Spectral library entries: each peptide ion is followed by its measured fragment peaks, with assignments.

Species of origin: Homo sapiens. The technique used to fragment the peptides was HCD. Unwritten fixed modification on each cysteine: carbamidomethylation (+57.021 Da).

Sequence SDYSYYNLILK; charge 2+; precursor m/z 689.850
110.072 3
120.081 8
129.103 16 y1-H2O
130.086 9 y1-NH3
134.993 22
136.066 4
136.076 100 imm Y
141.066 2
147.113 19 y1
157.061 9
173.129 3
175.071 13 a2
199.182 3 int LI-CO
200.104 2
201.124 3
203.066 17 b2
219.112 3
223.108 16 int YS-CO
226.118 3
227.176 3 int LI
233.093 3 int YS-H2O
250.988 2
251.103 15 int YS
260.198 17 y2
263.139 5
278.114 8 int YN
283.109 4
284.010 3
306.991 4
310.176 3
311.105 3
313.027 2
315.042 2
320.123 3
338.133 3 a3
348.121 3 b3-H2O
366.130 11 b3
373.281 8 y3
391.198 11 int YNL
417.140 3
435.151 9 b4-H2O
441.175 3 int YYN
443.195 2
486.368 4 y4
504.283 2 int YNLI
554.262 4 int YYNL
571.316 2
596.353 3
600.408 12 y5
624.268 4
641.292 3
644.356 2
680.866 3
737.337 2
755.383 4
763.476 43 y6
783.409 3
822.931 7
823.417 4
926.543 30 y7
927.535 25
1013.565 39 y8
1017.494 3
1176.631 10 y9
Match confidence: confident, 99%

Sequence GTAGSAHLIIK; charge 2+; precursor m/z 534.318
110.073 35 imm H
113.072 31
129.103 75 y1-H2O
130.087 73 y1-NH3
131.082 60 a2
141.067 79 b2-H2O
147.114 100 y1
159.078 52 b2
167.083 44
175.120 12
184.109 31
198.089 10
204.135 9
212.104 53 b3-H2O
213.994 13
221.085 11
226.988 10
227.175 11 int LI
239.097 17
242.188 12 y2-H2O
251.151 26 int HL
260.197 70 y2
284.010 17
286.027 12
287.136 9 b4
322.193 28
338.146 11
346.225 8
364.235 14 int HLI
373.282 38 y3
394.049 8
409.224 12 int SAHL
424.194 10
435.274 11 int AHLI
439.729 15
439.780 11
466.244 35
486.367 42 y4
522.308 17
525.815 11
537.283 42
548.360 16
551.334 9
563.258 9
579.328 61
582.263 10 b7
584.358 47
622.371 8
623.428 46 y5
649.469 8
650.369 52
677.337 10 b8-H2O
692.412 41
693.406 10
694.470 23 y6
695.355 13 b8
695.464 10
763.460 35
781.496 43 y7
790.434 11 b9-H2O
808.440 35 b9
838.519 95 y8
859.479 10
909.554 74 y9
Match confidence: confident, 99%

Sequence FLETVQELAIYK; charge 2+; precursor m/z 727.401
120.081 55 imm F
129.103 7 y1-H2O
130.087 4 y1-NH3
136.076 5 imm Y
147.113 10 y1
185.165 8
187.145 4
213.087 7 int ET-H2O
213.160 10
215.139 6 int LE-CO
227.103 4
231.097 4 int ET
233.165 100 a2
243.134 7 int LE
258.108 4 int QE
261.160 50 b2
282.109 7
300.120 20
310.177 25 y2
312.156 5
314.171 3 int ELA
318.128 4
326.172 5 int LET-H2O
344.180 4 int LET
357.177 3 int VQE
371.193 5 int QEL
390.202 11 b3
413.202 4
423.265 11 y3
425.204 4
440.216 3
442.230 8 int QELA
458.228 3 int ETVQ
473.241 11 b4-H2O
491.251 8 b4
494.298 18 y4
538.262 5
555.314 4
569.259 4
572.307 6 b5-H2O
607.383 14 y5
624.334 4
642.345 7
667.306 10
714.390 9
718.398 4 p-H2O^2
736.427 17 y6
753.379 6
771.391 8
780.390 12
846.472 5 y7-H2O
847.457 17 y7-NH3
864.484 35 y7
879.938 4
884.480 4
909.433 7
963.552 23 y8
1006.446 4
1023.475 26
1064.598 34 y9
1088.592 16
1136.560 4
1175.630 8 y10-H2O
1193.644 44 y10
Match confidence: confident, 99%

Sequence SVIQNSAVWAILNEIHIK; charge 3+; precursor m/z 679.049
147.113 22 y1
159.092 35 imm W
159.113 100 a2
187.108 54 b2
196.071 6
199.181 7 int IL-CO
202.082 7 int NS
207.114 7
211.108 6
214.082 30
217.097 6
227.175 10 int IL
232.094 6
235.108 8
242.149 42 int IQ
243.108 6 int QN
248.162 7
251.150 8 int IH
260.197 6 y2
263.102 8
267.150 6
273.120 23 int NSA
349.209 36
361.151 29
372.188 7 int NSAV
379.161 25
384.150 10
397.256 24 y3
401.178 7 int QNSA
457.205 7
462.292 9
482.568 7
483.222 8
519.311 41
596.301 7
607.316 9
613.336 8
618.866 7 y10^2
630.370 6
632.400 29
703.441 50
704.342 9
742.379 6
753.428 45 y6
781.401 8
803.413 19
804.958 10
812.687 8
814.471 24
831.491 46
833.477 8
866.509 64 y7
890.492 10
902.488 9
978.560 67
979.585 79 y8
1050.629 34 y9
1125.612 9
1145.696 9
1212.670 11
1236.711 63 y10
1238.691 10
1335.792 14 y11
1857.969 9
Match confidence: confident, 99%

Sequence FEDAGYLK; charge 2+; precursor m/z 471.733
110.071 3
120.081 100 imm F
129.102 7 y1-H2O
130.086 5 y1-NH3
136.076 11 imm Y
147.113 9 y1
155.081 1
157.097 2
159.077 1 int DA-CO
167.081 1
169.133 10
175.119 2
185.092 8
186.092 13
187.072 2 int DA
193.098 1
195.076 1
197.129 2
204.103 1
213.088 2
242.186 2 y2-H2O
244.093 10 int DAG
249.123 42 a2
249.161 1
260.197 15 y2
277.118 9 b2
282.107 1
287.170 1
292.128 5 int AGY
300.118 2
322.186 2
355.126 2
362.137 1
370.881 1
379.162 9
392.145 2 b3
405.213 1 int AGYL
407.157 10 int DAGY
414.242 2
423.260 4 y3
435.273 2
457.255 4
457.758 5
480.282 8 y4
481.279 1
490.198 3
492.244 1
508.202 3
518.189 2
520.243 1
536.197 2
551.320 17 y5
572.328 2
573.331 3
615.364 1
666.346 43 y6
672.398 1
690.005 1
770.448 2
777.372 7 y7-H2O
795.389 19 y7
826.472 3
912.507 2
913.511 8
Match confidence: confident, 99%